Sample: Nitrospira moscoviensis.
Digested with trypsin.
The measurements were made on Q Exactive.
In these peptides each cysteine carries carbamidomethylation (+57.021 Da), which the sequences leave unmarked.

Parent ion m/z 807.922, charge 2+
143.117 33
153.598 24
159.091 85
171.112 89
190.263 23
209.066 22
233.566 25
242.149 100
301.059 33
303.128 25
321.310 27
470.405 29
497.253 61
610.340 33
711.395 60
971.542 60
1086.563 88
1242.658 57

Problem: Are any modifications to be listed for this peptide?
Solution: Nope.

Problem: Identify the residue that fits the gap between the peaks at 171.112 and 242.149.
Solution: Measured gap 71.037 versus residue mass 71.037: a match to alanine (A).

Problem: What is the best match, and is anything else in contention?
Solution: VAAMGVDFLTIHANR - confident

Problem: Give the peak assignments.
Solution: y4 497.253; y5 610.340; y6 711.395; y8 971.542; y9 1086.563; y11 1242.658; b2 171.112; b3 242.149; a2 143.117